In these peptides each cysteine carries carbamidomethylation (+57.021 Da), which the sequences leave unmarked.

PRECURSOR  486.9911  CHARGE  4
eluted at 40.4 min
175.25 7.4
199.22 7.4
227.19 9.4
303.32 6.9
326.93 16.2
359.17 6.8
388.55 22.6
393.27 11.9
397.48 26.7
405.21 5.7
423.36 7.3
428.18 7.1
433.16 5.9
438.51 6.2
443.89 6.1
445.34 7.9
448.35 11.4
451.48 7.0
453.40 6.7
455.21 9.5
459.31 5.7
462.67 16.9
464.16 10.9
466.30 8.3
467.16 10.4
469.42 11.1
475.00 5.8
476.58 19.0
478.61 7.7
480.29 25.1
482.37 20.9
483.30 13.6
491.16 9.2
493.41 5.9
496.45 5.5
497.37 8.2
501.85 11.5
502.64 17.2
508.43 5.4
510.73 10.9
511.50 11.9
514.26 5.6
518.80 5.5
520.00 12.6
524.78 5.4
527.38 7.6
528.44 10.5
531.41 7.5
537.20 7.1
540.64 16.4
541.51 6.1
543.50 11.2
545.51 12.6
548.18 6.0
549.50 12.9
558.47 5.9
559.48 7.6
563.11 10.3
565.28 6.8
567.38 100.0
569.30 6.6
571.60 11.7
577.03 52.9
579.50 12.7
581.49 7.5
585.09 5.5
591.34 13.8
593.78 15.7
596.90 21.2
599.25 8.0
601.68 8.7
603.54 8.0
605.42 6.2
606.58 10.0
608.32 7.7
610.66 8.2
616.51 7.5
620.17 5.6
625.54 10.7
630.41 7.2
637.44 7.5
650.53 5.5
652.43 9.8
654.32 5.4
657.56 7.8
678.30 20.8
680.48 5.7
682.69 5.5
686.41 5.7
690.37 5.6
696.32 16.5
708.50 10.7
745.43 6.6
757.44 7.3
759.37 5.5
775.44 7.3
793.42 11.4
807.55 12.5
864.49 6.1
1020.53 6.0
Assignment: SKHLLEVGSSNPESSMSR [confident]
Mods: none
Monoisotopic mass: 1943.9371 Da
Precursor error: -0.9 ppm
Backbone bonds with an ion: 13 of 17
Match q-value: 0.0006
From protein: Pleckstrin homology domain-containing family A member 7 isoform X1 (PLEKHA7, A0A6J0UKF7)
Location: 369-386
Species: Pogona vitticeps
Ions assigned: 567.38 y(5), 577.03 b(11)++, 397.48 y(7)++, 480.29 y(4), 476.58 b(9)++, 696.32 y(6), 579.50 b(5), 520.00 b(10)++, 807.55 b(7), 393.27 y(3), 448.35 b(4)-H2O, 793.42 y(7), 708.50 b(6), 625.54 b(12)++, 466.30 b(4), 175.25 y(1), 199.22 b(2)-NH3, 775.44 y(7)-H2O, 864.49 b(8)

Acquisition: Sample source (organism): Pogona vitticeps. Tissue homogenized in RIPA buffer with protease inhibitors, trypsin digestion, nanoLC C18 60 min gradient, Orbitrap Fusion Lumos positive DDA, HCD with ion-trap MS2, label-free quantification, Mascot search. Peptides were produced with trypsin as the protease. The spectra were recorded on Orbitrap Fusion Lumos. Fragments were measured at unit resolution, so match them within 0.5 m/z.